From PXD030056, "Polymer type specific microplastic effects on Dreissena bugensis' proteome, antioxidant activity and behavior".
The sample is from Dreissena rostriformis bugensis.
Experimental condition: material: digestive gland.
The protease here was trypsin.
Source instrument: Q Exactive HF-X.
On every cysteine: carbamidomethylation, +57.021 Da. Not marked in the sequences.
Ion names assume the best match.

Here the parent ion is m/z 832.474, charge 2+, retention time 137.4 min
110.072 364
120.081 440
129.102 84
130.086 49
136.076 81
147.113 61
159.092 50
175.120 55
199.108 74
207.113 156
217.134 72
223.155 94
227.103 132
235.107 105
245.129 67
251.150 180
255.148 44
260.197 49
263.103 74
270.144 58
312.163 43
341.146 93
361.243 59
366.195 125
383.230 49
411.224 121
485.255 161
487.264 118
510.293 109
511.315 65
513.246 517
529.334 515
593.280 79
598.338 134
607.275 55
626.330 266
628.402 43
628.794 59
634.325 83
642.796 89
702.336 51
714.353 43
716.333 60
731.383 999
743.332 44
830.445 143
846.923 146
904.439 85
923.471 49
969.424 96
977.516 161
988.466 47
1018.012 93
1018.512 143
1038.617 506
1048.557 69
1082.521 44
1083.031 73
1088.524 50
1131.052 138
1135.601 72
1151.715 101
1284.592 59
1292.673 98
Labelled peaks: y1 +K = 147.113, y2 +L = 260.197, y3 +T = 361.243, y5 +PA = 529.334, y6 +V = 628.402, y10 = 1038.617, y11 +L = 1151.715, b2 +DF = 263.103, b4 +LH = 513.246, b5 +L = 626.330, b8 +PAE = 923.471, y1-H2O = 129.102, y1-NH3 = 130.086, a2 = 235.107, a4 = 485.255, a5 = 598.338, internal-PAT = 270.144, internal-PATL = 383.230, internal-LPAE = 411.224, internal-PAEIV = 510.293, imm(H) = 110.072, imm(F) = 120.081
Shortlist:
  DFLHLPAEIVPATLK [very high]
Formula: C79H126N18O21
Theoretical neutral mass: 1662.9345 Da
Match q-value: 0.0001
Observed mass: 1662.933 Da
Residues the ladder does not order: D1-F2, L3-H4, P6-E8, P11-A12